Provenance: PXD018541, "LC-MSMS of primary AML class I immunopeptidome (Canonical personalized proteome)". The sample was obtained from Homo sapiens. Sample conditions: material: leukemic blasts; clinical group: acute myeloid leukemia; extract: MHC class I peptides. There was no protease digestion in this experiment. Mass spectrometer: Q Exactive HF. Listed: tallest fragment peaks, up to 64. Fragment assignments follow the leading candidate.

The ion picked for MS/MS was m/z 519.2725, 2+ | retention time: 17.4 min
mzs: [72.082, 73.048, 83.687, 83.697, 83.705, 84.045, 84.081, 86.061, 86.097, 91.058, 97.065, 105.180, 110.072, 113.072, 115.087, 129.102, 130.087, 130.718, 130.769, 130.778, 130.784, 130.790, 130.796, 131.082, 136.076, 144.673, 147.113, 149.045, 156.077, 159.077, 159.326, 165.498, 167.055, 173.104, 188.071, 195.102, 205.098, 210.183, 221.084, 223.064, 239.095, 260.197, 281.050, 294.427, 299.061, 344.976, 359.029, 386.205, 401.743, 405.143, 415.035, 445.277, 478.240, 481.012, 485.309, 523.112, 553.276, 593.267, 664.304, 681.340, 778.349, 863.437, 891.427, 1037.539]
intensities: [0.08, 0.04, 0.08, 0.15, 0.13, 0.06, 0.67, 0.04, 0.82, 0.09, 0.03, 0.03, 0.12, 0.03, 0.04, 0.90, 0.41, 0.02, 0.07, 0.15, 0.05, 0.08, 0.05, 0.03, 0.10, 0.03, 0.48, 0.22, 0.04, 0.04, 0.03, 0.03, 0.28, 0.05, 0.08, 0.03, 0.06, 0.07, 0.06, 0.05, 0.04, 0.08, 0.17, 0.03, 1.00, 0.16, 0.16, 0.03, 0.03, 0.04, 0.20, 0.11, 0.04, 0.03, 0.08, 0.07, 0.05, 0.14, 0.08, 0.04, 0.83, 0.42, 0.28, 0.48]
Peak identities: 147.113 [y1 +K], 260.197 [y2 +I], 445.277 [y4 +AN], 159.077 [b2 +GT], 478.240 [b4 +YR], 593.267 [b5 +D], 664.304 [b6 +A], 778.349 [b7 +N], 891.427 [b8 +I], 129.102 [y1-H2O], 130.087 [y1-NH3], 131.082 [a2], 863.437 [a8], 1037.539 [precursor], 84.081 [immonium K-NH3], 86.097 [immonium L/I], 136.076 [immonium Y]
Match: GTYRDANIK (prob. 0.99)
Modified residues: none; Elemental formula: C44H72N14O15; Theoretical neutral mass: 1036.5302 Da; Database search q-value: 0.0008; Protein's organism: Homo sapiens